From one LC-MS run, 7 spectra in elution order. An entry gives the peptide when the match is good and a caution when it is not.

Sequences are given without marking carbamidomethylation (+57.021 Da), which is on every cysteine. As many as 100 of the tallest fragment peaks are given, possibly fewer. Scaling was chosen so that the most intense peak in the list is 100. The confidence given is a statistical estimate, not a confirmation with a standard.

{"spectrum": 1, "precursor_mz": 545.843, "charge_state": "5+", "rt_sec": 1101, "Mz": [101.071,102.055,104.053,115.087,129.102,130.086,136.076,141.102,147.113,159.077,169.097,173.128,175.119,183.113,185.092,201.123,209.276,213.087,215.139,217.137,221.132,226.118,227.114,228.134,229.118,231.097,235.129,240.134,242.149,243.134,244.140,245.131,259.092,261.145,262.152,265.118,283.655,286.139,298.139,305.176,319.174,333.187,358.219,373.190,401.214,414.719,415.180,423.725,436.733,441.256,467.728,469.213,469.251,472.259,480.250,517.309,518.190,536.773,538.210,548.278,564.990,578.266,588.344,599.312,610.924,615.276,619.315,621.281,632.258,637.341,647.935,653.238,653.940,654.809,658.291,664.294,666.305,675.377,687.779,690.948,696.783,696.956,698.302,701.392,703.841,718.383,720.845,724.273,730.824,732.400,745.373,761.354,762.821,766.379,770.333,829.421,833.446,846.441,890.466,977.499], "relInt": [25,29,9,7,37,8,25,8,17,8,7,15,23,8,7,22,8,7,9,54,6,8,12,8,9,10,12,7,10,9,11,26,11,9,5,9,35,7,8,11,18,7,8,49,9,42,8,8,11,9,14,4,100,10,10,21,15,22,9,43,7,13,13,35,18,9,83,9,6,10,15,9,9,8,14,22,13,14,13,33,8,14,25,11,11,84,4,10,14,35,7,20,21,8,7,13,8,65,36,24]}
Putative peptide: SRPQPAEEYEDDTERRS(ph)PTPER
Estimated probability: 85%
Next best: SRPQPAEEYEDDT(ph)ERRSPTPER 5%; SRPQPAEEY(ph)EDDTERRSPTPER 5%
Modified residues: phosphorylation on S17
Calculated monoisotopic mass: 2724.1777 Da
Matched intensity: 24%
Bonds covered: 10 of 21
Species: Homo sapiens
Identified fragments, assuming the first:
Imm-Q	101.071
Imm-E	102.055
Imm-Y	136.076
y1	175.119
b2-NH3	227.114
b4^2	235.129
b2	244.140
b5^2	283.655
PAE internal	298.139
b6^2	319.174
y3	401.214
a4	441.256
b4	469.251
y5	599.312
y14^3	610.924
b6	637.341
y15^3	653.940
y10^2	654.809
y16^3	696.956
y12-H3PO4^2	720.845
b7	766.379

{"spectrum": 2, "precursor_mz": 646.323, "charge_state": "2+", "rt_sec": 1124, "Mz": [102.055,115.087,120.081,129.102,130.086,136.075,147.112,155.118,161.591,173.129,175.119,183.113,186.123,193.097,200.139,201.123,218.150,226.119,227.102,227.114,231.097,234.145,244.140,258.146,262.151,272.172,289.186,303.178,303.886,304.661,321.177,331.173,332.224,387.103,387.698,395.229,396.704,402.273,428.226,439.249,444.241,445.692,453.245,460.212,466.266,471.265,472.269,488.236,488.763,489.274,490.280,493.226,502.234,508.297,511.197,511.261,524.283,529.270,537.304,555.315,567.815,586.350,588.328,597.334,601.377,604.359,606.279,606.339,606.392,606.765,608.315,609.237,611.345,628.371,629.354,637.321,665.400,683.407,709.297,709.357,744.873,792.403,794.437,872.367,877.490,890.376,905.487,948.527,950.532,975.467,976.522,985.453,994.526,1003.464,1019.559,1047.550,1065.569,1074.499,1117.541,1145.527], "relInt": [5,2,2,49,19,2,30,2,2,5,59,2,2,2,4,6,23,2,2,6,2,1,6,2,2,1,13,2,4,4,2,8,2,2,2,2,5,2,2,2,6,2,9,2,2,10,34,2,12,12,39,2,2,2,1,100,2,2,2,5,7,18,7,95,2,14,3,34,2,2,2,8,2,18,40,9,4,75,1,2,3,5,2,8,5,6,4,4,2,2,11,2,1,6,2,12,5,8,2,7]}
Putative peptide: SRSPT(ph)PPSIAAK
Estimated probability: 98%
Modified residues: phosphorylation on T5
Calculated monoisotopic mass: 1290.6333 Da
Matched intensity: 61%
Bonds covered: 9 of 11
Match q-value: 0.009
Species: Homo sapiens
Identified fragments:
y1-H2O	129.102
y1-NH3	130.086
y1	147.112
y2-H2O	200.139
y2-NH3	201.123
y2	218.150
b2-NH3	227.114
b2	244.140
y3	289.186
a3	303.178
b6-H3PO4^2	304.661
b3	331.173
PPSI internal	395.229
b8-H3PO4^2	396.704
y4	402.273
b4	428.226
b8^2	445.692
b9-H3PO4^2	453.245
PPSIA internal	466.266
b10-H3PO4^2	488.763
b9-H2O^2	493.226
b9^2	502.234
b5-H3PO4	511.261
b11-H3PO4^2	524.283
PPSIAA internal	537.304
y6	586.350
parent-H3PO4^2	597.334
b6-H3PO4	608.315
b5	609.237
parent-H2O^2	637.321
y7-H2O	665.400
y7	683.407
b8-H3PO4	792.403
b8-H2O	872.367
b8	890.376
b9-H3PO4	905.487
y10-H3PO4	950.532
a9	975.467
b10-H3PO4	976.522
b9-H2O	985.453
b9	1003.464
b11-H3PO4	1047.550
b10	1074.499
a11	1117.541
b11	1145.527

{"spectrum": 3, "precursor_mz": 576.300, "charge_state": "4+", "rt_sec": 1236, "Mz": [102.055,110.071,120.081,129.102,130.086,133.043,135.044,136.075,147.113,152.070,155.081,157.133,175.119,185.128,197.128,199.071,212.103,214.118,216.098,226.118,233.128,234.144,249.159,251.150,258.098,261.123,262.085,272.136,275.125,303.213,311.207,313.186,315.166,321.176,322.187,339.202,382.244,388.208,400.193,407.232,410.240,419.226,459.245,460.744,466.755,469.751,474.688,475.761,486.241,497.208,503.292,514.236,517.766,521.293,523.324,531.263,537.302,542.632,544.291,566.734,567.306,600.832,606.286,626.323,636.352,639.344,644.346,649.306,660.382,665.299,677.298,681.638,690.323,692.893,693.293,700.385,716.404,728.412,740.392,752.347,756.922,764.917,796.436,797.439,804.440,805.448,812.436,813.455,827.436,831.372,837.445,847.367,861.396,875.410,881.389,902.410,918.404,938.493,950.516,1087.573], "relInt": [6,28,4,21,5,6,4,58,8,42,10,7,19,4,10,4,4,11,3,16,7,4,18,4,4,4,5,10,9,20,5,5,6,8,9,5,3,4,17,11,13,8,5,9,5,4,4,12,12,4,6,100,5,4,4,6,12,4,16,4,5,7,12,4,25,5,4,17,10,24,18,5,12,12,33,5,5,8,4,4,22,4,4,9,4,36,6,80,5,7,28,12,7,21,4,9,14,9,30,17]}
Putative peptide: RDQNYP(ox)GAIAIHHPNVAEKR
Estimated probability: 50%
Identified fragments:
Imm-E	102.055
Imm-H	110.071
Imm-Y	136.075
AI-CO internal	157.133
y1	175.119
AI internal	185.128
PN internal	212.103
NV internal	214.118
IH internal	251.150
b2	272.136
HH internal	275.125
y2	303.213
GAIA internal	313.186
AIH internal	322.187
IHH internal	388.208
b3	400.193
y7^2	407.232
AIHH internal	459.245
y8-H2O^2	466.755
y8^2	475.761
a4	486.241
b4-NH3	497.208
y4	503.292
b4	514.236
y15^3	542.632
y9^2	544.291
y10^2	600.832
y11^2	636.352
PNVAEK internal	639.344
a5	649.306
b5	677.298
y12^2	692.893
y6	716.404
y13^2	728.412
y14^2	756.922
y7-NH3	796.436
y15-H2O^2	804.440
y7	813.455
b7	847.367
b8	918.404
y8	950.516
y9	1087.573

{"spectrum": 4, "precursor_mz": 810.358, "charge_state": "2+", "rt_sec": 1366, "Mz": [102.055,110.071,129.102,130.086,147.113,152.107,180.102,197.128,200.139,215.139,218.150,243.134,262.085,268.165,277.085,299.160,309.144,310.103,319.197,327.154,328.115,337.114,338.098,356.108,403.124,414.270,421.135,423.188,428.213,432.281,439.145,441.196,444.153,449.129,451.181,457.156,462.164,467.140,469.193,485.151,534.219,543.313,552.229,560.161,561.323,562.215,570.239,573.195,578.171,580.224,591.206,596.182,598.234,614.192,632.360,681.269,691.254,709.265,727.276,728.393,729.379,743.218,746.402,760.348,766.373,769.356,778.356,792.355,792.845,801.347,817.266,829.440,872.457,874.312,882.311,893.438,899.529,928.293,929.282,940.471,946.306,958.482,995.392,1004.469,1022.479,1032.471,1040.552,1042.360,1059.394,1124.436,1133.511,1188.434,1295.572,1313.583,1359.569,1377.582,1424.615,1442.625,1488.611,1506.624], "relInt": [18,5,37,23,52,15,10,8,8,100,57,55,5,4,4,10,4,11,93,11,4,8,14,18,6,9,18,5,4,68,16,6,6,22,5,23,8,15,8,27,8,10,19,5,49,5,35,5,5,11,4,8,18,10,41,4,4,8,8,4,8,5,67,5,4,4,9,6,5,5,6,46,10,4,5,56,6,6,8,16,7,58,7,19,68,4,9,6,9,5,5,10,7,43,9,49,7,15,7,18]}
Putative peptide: LED(-h2o)EEEM(ox)NAELTAK
Estimated probability: 70%
Next best: LEDE(-h2o)EEM(ox)NAELTAK 15%
Identified fragments, assuming the first:
Imm-E	102.055
y1-H2O	129.102
y1-NH3	130.086
y1	147.113
y2-H2O	200.139
a2	215.139
y2	218.150
b2	243.134
M(ox)N internal	262.085
EM(ox) internal	277.085
y3	319.197
ED(-h2o)E-H2O internal	338.098
ED(-h2o)E internal	356.108
y4-H2O	414.270
NAEL internal	428.213
y4	432.281
a4	441.196
b4-H2O	451.181
EM(ox)NA internal	462.164
b4	469.193
ED(-h2o)EE internal	485.151
y5-H2O	543.313
y5	561.323
a5	570.239
b5-H2O	580.224
b5	598.234
y6	632.360
b6-H2O	709.265
b6	727.276
y7-H2O	728.393
y7-NH3	729.379
y7	746.402
parent-CH4SO^2	778.356
parent-H2O^2	801.347
y8-CH4SO	829.440
b7	874.312
y8	893.438
y9-CH4SO	958.482
b9-CH4SO	995.392
y9-H2O	1004.469
y9	1022.479
b9-NH3	1042.360
b9	1059.394
b10-CH4SO	1124.436
y10-H2O	1133.511
b10	1188.434
y12-CH4SO	1313.583
y12-H2O	1359.569
y12	1377.582
y13-CH4SO	1442.625
y13-H2O	1488.611
y13	1506.624

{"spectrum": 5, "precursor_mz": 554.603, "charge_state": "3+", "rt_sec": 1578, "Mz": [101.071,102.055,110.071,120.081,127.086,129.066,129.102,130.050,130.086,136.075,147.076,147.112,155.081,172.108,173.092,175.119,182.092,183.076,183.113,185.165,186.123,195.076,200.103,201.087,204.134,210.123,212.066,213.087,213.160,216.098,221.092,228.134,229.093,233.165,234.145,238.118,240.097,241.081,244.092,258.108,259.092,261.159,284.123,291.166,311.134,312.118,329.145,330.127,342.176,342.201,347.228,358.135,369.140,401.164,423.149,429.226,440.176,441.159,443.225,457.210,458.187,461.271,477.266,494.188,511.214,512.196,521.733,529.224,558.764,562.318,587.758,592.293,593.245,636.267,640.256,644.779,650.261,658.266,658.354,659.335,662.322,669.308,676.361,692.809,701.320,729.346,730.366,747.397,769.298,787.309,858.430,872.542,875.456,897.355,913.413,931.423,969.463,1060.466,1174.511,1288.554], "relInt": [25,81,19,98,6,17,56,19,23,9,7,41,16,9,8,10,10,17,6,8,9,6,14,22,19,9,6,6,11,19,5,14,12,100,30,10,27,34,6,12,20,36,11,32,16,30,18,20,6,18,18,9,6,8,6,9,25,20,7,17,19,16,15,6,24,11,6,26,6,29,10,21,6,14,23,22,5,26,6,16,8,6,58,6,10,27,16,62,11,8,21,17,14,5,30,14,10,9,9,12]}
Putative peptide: IFINNEW(ox)HDSVSGK
Estimated probability: 90%
Modified residues: oxidation on W7
Calculated monoisotopic mass: 1660.7845 Da
Matched intensity: 41%
Bonds covered: 11 of 13
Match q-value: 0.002
Species: Homo sapiens
Identified fragments:
Imm-E	102.055
Imm-H	110.071
Imm-F	120.081
y1-H2O	129.102
y1-NH3	130.086
y1	147.112
y2-H2O	186.123
y2	204.134
a2	233.165
b2	261.159
y3	291.166
INN internal	342.176
NNE internal	358.135
y8-H2O^2	457.210
y5	477.266
y9-H2O^2	521.733
y10^2	587.758
y6	592.293
y11-NH3^2	636.267
y11^2	644.779
y12-NH3^2	692.809
y12^2	701.320
y7	729.346
y8-H2O	913.413
y8	931.423
y9	1060.466
y10	1174.511
y11	1288.554

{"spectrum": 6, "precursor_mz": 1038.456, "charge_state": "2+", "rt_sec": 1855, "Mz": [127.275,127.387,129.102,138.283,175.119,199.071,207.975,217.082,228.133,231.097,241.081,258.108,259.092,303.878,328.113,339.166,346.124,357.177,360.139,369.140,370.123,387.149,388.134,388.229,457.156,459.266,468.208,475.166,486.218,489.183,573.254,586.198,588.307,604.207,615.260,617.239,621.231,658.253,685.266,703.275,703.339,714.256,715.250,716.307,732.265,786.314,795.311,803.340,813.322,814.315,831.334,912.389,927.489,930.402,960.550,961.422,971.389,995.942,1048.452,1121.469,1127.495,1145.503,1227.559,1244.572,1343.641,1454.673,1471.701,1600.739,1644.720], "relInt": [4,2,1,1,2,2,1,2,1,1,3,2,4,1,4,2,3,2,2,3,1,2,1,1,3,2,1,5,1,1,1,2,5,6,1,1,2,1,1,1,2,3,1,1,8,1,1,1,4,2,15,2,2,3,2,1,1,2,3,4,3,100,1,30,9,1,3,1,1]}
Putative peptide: DTEEEQVVPSEEDEANVR with an M+1 precursor
Estimated probability: 99%
Modified residues: none
Calculated monoisotopic mass: 2073.8975 Da
Matched intensity: 87%
Bonds covered: 14 of 17
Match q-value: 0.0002
Species: Homo sapiens
Identified fragments:
y1	175.119
b2-H2O	199.071
b2	217.082
QV internal	228.133
TE internal	231.097
EE-H2O internal	241.081
EQ internal	258.108
EE internal	259.092
b3-H2O	328.113
EQV-H2O internal	339.166
b3	346.124
EQV internal	357.177
TEE internal	360.139
EEQ-H2O internal	369.140
EEE-H2O internal	370.123
EEQ internal	387.149
EEE internal	388.134
y3	388.229
b4-H2O	457.156
y4	459.266
b4	475.166
EEQV internal	486.218
TEEE internal	489.183
y10^2	573.254
b5-H2O	586.198
y5	588.307
b5	604.207
y6	703.339
b6-H2O	714.256
b6	732.265
a7	803.340
b7-H2O	813.322
b7-NH3	814.315
b7	831.334
b8-H2O	912.389
b8	930.402
y8	961.422
y9	1048.452
y10-H2O	1127.495
y10	1145.503
y11	1244.572
y12	1343.641
y13-NH3	1454.673
y13	1471.701
y14	1600.739

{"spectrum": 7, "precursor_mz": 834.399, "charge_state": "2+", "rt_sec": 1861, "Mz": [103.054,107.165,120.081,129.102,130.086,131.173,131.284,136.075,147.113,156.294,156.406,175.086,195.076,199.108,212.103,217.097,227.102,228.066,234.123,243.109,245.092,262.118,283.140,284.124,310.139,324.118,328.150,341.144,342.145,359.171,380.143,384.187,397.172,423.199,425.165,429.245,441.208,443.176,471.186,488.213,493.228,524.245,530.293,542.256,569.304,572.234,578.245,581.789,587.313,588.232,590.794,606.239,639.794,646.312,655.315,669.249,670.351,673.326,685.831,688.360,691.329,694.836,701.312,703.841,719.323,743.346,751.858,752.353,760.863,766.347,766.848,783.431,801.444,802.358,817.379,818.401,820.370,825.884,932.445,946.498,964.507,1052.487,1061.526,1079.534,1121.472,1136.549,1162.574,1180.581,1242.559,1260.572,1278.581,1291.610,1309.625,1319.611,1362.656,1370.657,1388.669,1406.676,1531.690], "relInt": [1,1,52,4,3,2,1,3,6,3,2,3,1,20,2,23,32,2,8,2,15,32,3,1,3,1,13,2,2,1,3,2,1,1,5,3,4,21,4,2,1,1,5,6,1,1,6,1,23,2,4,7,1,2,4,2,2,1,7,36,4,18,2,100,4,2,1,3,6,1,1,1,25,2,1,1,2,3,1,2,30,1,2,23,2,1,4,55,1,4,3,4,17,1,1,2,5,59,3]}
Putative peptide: FNPETDYLTGTD(-h2o)GKK
Estimated probability: 80%
Next best: FNPETDYLTGT(-h2o)DGKK 5%
Species: Homo sapiens
Identified fragments, assuming the first:
Imm-F	120.081
y1-H2O	129.102
y1-NH3	130.086
Imm-Y	136.075
y1	147.113
PE-CO internal	199.108
NP internal	212.103
PE internal	227.102
a2	234.123
b2-NH3	245.092
b2	262.118
D(-h2o)GK internal	283.140
PET-H2O internal	310.139
PET internal	328.150
NPE internal	341.144
b3-NH3	342.145
b3	359.171
TDY internal	380.143
TD(-h2o)GK internal	384.187
y4	429.245
PETD internal	443.176
b4-NH3	471.186
b4	488.213
TDYL internal	493.228
y5	530.293
y6-H2O	569.304
b5-NH3	572.234
y11-H2O^2	581.789
y6	587.313
y11^2	590.794
PETDY internal	606.239
y12-H2O^2	646.312
y12^2	655.315
y7-H2O	670.351
y7	688.360
y13-H2O^2	694.836
y13^2	703.841
PETDYL internal	719.323
y14-H2O^2	751.858
y14^2	760.863
y8-H2O	783.431
y8	801.444
parent-NH3^2	825.884
y9-H2O	946.498
y9	964.507
y10-H2O	1061.526
y10	1079.534
b10-NH3	1121.472
y11-H2O	1162.574
y11	1180.581
y12-H2O	1291.610
y12	1309.625
y13-H2O	1388.669
y13	1406.676

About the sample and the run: Sample organism: Homo sapiens. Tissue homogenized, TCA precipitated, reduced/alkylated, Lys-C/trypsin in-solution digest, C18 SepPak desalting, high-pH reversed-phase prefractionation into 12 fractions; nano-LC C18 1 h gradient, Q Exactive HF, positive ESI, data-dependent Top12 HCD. Cleavage enzyme: trypsin. Fragmented by HCD.